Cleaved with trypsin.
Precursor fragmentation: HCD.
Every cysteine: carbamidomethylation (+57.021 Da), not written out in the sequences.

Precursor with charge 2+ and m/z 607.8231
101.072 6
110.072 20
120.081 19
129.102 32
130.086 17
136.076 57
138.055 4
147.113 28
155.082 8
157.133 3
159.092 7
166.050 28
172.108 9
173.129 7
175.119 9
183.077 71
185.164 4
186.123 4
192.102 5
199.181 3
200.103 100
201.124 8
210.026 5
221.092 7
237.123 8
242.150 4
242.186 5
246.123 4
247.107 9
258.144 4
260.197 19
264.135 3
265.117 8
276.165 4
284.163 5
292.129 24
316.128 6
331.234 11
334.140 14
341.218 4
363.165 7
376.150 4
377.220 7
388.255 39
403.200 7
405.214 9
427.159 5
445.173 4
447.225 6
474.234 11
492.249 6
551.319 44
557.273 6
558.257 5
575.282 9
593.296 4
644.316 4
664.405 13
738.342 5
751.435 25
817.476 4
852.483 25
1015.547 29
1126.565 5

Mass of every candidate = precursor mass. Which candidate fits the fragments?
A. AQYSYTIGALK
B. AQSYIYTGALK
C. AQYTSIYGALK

Answer: C
Match counts for b and y ions: 8 for A, 6 for B and 12 for C.

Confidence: secure, 99%
Assigned peaks:
  200.103 b2
  183.077 b2-NH3
  136.076 imm. Y
  551.319 y5
  388.255 y4
  129.102 y1-H2O
  1015.547 y9
  147.113 y1
  852.483 y8
  751.435 y7
  292.129 int. QY
  260.197 y2
  130.086 y1-NH3
  664.405 y6
  331.234 y3
  247.107 int. YT-H2O
  405.214 int. IYGA
  172.108 a2
  237.123 int. YT-CO
  265.117 int. YT
  201.124 int. SI
  173.129 int. SI-CO
  221.092 int. YG
  363.165 b3
  101.072 imm. Q
  242.186 y2-H2O
  242.150 int. GAL
  276.165 y5++
  264.135 int. QY-CO